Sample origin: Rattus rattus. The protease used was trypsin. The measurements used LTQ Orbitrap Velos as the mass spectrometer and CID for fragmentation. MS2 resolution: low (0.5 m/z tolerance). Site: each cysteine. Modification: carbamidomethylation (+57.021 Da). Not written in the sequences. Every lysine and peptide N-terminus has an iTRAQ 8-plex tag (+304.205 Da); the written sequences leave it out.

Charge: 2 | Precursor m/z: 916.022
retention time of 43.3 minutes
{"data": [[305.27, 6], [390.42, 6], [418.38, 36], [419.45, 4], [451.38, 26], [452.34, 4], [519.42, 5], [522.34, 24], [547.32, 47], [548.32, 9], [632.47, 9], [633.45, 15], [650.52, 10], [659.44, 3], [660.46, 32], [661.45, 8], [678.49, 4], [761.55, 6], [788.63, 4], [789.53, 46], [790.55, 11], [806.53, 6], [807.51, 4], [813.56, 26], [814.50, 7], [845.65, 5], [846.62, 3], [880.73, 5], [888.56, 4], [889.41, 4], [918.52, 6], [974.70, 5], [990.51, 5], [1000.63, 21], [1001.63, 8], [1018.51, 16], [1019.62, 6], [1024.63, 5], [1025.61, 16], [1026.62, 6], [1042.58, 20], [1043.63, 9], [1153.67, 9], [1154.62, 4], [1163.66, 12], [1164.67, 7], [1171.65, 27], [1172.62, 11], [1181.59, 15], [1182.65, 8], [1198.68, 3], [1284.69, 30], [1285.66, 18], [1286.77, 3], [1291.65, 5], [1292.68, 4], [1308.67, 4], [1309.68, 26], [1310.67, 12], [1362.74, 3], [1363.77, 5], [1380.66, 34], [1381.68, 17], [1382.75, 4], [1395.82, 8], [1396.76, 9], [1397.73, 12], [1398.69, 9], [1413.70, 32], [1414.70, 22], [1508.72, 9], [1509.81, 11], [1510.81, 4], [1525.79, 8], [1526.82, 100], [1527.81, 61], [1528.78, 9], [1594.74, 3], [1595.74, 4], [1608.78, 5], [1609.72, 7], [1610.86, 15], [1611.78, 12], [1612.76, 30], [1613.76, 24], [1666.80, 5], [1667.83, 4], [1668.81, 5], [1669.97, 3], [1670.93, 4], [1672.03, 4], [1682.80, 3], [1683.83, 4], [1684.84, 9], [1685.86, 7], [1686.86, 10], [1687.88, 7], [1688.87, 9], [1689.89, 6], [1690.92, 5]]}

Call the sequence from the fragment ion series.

Precursor m/z 916.022, charge 2+, neutral mass 1830.029 Da.

We read the y series from the C-terminus, starting from water plus a proton (19.018):
y1 451.38: +432.36 = K(+304.21)
y2 522.34: +70.96 = A
y3 650.52: +128.18 = Q
y4 813.56: +163.04 = Y
y6 1042.58: +229.02 = a gap, perhaps D + N, or Q + T
y7 1171.65: +129.07 = E
y8 1284.69: +113.04 = L/I
y9 1413.70: +129.01 = E
The gap from the last y ion to the whole peptide (MH+) is 417.34, which corresponds to L/I with the terminal +304.21

b-ion ladder, read starting at the N-terminus, from a single proton (1.007):
b1 418.38: +417.37 = L/I with the terminal +304.21
b2 547.32: +128.94 = E
b3 660.46: +113.14 = L/I
b4 789.53: +129.07 = E
b6 1018.51: +228.98 = a gap, perhaps D + N, or Q + T
b7 1181.59: +163.08 = Y
b8 1309.68: +128.09 = Q
b9 1380.66: +70.98 = A
MH+ minus water minus the last b ion: 432.37 = K(+304.21)

Result: LELE(228.98 Da)YQAK, incomplete where a mass is shown. I and L are not distinguished.

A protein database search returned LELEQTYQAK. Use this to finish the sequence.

QT accounts for the 228.98 gap (calc. 229.106).
Peptide mass: 1830.035 Da (calculated).

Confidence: 0.99
What each peak is: a(1) at 390.42; b(1) at 418.38; b(1) 13C at 419.45; y(1) at 451.38; y(1) 13C at 452.34; a(2) at 519.42; y(2) at 522.34; b(2) at 547.32; b(2) 13C at 548.32; a(3) or y(3)-H2O at 632.47; y(3)-NH3 at 633.45; y(3) at 650.52; b(3) at 660.46; b(3) 13C at 661.45; a(4) at 761.55; b(4) at 789.53; b(4) 13C at 790.55; y(4) at 813.56; y(4) 13C at 814.50; a(6) at 990.51; b(6)-H2O at 1000.63; b(6) at 1018.51; b(6) 13C at 1019.62; y(6)-H2O at 1024.63; y(6)-NH3 at 1025.61; y(6)-NH3 13C at 1026.62; y(6) at 1042.58; y(6) 13C at 1043.63; a(7) or y(7)-H2O at 1153.67; b(7)-H2O at 1163.66; y(7) at 1171.65; y(7) 13C at 1172.62; b(7) at 1181.59; b(7) 13C at 1182.65; y(8) at 1284.69; y(8) 13C at 1285.66; b(8)-H2O at 1291.65; b(8) at 1309.68; b(8) 13C at 1310.67; b(9)-H2O at 1362.74; b(9)-NH3 at 1363.77; b(9) at 1380.66; b(9) 13C at 1381.68; y(9)-H2O at 1395.82; y(9)-NH3 at 1396.76; y(9) at 1413.70; y(9) 13C at 1414.70